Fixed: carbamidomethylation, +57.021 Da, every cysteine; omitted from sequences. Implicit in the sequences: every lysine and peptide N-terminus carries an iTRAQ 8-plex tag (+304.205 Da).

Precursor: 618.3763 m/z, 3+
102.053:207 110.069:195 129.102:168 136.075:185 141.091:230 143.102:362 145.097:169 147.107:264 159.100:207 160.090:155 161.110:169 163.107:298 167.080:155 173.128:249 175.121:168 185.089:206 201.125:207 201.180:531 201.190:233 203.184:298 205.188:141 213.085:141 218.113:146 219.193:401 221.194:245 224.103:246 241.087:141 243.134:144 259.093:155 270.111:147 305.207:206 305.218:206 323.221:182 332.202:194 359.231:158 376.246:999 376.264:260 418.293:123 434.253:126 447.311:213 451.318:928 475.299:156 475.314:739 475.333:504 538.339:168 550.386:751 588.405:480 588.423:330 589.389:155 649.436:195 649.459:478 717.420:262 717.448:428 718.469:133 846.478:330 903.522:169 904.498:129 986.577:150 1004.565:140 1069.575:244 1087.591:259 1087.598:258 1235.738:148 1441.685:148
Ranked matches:
1) AVLEEGTTVVVK - 99%
Theoretical neutral mass: 1852.1131 Da
Explained intensity: 34%
Neutral mass: 1852.107 Da
Residues the ladder does not order: T8-V9
Peak assignments: 376.246 b1, 451.318 y1, 475.314 b2, 550.386 y2, 588.405 b3, 649.459 y3, 717.448 b4, 846.478 b5, 903.522 b6, 1004.565 b7, 1087.591 b8-H2O

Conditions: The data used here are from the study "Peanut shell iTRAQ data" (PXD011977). Species: Arachis hypogaea. Sample conditions: run type: fraction series; material: shell; extract: high-pH reversed-phase peptide fraction; itraq channels: mixed treatment conditions. The protease used was trypsin. Measured on TripleTOF 5600.